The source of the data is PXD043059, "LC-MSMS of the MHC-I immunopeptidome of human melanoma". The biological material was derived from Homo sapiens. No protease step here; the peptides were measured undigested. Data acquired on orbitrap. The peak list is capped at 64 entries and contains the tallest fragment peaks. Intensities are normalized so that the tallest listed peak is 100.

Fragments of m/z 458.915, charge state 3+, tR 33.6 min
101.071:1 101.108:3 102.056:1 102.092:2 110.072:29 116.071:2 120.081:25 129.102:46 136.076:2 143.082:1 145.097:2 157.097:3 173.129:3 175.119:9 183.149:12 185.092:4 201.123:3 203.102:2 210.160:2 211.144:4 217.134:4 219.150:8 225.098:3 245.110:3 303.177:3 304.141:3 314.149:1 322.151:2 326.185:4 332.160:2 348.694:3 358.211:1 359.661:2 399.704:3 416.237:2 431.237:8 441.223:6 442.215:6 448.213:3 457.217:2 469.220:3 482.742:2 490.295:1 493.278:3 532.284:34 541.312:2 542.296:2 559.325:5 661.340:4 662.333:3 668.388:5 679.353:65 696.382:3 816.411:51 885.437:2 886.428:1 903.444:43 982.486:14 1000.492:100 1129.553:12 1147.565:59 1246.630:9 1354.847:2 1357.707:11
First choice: KVFPSHFTQQR
Match probability: 0.99
Elemental formula: C63H95N19O16
Calculated monoisotopic mass: 1373.7204 Da
Matched intensity: 79%
Backbone bonds with an ion: 10 of 10
Observed mass: 1373.723 Da
Residues whose order the peaks leave open: none
Labelled peaks: 101.071 = Q immonium; 101.108 = a1; 110.072 = H immonium; 120.081 = F immonium; 157.097 = int(PS-CO); 175.119 = y1; 185.092 = int(PS); 210.160 = b2-H2O; 211.144 = b2-NH3; 225.098 = int(SH); 303.177 = y2; 304.141 = int(PSH-H2O); 314.149 = int(FPS-H2O); 322.151 = int(PSH); 332.160 = int(FPS); 348.694 = b6 2+; 358.211 = b3-NH3; 399.704 = y6-H2O 2+; 431.237 = y3; 469.220 = int(FPSH); 532.284 = y4; 541.312 = b5-H2O; 542.296 = b5-NH3; 559.325 = b5; 661.340 = y5-H2O; 662.333 = y5-NH3; 668.388 = a6; 679.353 = y5; 696.382 = b6; 816.411 = y6; 885.437 = y7-H2O; 886.428 = y7-NH3; 903.444 = y7; 982.486 = y8-H2O; 1000.492 = y8; 1129.553 = y9-H2O; 1147.565 = y9; 1246.630 = y10